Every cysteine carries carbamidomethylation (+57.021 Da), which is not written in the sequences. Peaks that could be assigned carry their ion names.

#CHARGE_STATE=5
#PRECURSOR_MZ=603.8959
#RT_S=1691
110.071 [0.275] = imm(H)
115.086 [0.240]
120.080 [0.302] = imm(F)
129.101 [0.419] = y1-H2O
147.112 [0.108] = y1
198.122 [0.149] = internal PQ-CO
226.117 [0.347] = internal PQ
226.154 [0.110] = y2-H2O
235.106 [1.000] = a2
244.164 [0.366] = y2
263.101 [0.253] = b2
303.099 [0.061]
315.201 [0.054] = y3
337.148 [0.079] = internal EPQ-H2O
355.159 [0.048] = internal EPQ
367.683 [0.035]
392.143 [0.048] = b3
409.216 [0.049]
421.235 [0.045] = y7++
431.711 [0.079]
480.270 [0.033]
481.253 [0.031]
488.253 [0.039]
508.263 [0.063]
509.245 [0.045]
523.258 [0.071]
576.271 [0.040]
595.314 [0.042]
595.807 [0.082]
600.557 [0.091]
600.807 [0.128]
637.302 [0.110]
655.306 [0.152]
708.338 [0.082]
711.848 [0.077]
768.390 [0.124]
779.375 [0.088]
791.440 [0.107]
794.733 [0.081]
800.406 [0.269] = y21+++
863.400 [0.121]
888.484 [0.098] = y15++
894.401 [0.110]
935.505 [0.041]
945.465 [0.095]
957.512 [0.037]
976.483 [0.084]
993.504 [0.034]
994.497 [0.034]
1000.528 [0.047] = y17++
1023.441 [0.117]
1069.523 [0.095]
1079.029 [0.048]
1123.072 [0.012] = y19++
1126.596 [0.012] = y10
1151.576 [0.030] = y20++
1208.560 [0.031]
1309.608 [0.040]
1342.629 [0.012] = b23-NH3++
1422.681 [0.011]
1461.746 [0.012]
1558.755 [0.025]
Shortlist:
* DFEPQPGNMSHPRPWLGLDHFNKAPK - 90%
Molecular formula: C137H199N39O37S
Calculated monoisotopic mass: 3014.4610 Da
Mass error: -5.9 ppm
Intensity explained: 59%
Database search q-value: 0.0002

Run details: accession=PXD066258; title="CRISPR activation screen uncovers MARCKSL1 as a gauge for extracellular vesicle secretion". Sample origin: Homo sapiens. The study asks how cells balance plasma membrane budding and late endosome fusion in extracellular vesicle release, following up a CRISPRa screen that identified MARCKSL1 as a regulator of CD63 surface display. These runs are gel bands from TurboID proximity biotinylation pull-downs used to find MARCKSL1 interaction partners in human cells. Digested with trypsin. Fragmented by HCD.